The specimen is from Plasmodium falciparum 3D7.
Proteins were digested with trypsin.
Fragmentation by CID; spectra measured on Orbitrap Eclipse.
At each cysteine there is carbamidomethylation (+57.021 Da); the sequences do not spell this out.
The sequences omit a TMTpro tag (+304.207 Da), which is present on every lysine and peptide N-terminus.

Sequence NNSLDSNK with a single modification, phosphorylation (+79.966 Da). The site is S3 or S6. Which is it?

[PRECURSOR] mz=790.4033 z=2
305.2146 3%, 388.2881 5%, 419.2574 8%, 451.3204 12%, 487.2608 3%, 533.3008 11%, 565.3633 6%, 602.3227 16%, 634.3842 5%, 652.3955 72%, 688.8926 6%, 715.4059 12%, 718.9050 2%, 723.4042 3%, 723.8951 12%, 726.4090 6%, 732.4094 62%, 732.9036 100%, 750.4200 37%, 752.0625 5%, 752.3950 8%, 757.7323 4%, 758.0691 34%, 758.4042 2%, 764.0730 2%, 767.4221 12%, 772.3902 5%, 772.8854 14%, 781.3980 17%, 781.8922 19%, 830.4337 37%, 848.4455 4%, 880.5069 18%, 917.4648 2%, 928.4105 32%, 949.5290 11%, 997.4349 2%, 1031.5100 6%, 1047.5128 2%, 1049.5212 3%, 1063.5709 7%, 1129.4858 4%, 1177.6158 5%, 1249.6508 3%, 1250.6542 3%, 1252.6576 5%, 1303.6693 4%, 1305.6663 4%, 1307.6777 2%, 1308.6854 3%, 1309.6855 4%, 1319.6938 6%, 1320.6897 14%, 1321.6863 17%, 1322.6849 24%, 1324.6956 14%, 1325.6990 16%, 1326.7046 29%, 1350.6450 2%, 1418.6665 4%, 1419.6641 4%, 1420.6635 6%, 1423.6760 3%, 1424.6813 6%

The peptide is NNS(+79.97)LDSNK, with the modification on S3. The fragment evidence, y3+ at 652.3955, y5+ at 880.5069 and b5+ at 928.4105, agrees with S3 but not with S6.

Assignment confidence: very high, 99%
Fragment annotation: y1+ 451.3204, y2+ 565.3633, y3+ 652.3955, y4+ 767.4221, y5+ 880.5069, y6+ 1047.5128, b1+ 419.2574, b2+ 533.3008, b5+ 928.4105, b7+ 1129.4858, y3-H2O+ 634.3842, y6-H3PO4+ 949.5290, y7-H3PO4+ 1063.5709, b3-H3PO4+ 602.3227, b4-H3PO4+ 715.4059, b5-H3PO4+ 830.4337, b6-H3PO4+ 917.4648, b6-H2O+ 997.4349, b7-H3PO4+ 1031.5100, precursor-H2O++ 781.3980, precursor-NH3++ 781.8922, cleaved tag 305.2146